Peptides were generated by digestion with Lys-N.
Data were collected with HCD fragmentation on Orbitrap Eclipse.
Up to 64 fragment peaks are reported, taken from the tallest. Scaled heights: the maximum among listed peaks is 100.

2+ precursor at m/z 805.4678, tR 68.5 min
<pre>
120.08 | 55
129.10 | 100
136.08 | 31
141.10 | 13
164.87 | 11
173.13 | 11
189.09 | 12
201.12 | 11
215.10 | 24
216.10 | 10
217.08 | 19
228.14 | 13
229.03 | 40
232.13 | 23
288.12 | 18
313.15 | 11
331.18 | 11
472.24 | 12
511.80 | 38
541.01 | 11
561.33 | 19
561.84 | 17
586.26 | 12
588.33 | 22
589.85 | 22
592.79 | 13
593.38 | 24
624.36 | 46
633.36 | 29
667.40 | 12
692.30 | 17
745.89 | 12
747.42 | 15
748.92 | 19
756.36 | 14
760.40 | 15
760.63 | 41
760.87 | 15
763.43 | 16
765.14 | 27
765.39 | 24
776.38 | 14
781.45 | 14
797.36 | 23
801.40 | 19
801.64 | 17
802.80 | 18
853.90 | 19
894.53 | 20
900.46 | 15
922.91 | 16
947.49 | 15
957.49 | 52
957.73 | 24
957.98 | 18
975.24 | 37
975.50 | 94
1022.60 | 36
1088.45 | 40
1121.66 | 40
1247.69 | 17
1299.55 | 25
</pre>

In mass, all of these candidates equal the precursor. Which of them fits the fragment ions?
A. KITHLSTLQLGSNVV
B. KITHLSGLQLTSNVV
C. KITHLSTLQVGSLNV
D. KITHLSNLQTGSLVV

Choice C (KITHLSTLQVGSLNV). The b and y ion matches total 6 for A, 1 for B, 11 for C and 1 for D.

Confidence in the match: 99%
Peak identities: y2-NH3 (215.10), y2 (232.13), y5-NH3 (472.24), b9^2 (511.80), b10^2 (561.33), y6 (588.33), b11^2 (589.85), b5 (593.38), b12-H2O^2 (624.36), b12^2 (633.36), b7-H2O (763.43), b7 (781.45), b8 (894.53), b9 (1022.60), b10 (1121.66), b12-H2O (1247.69)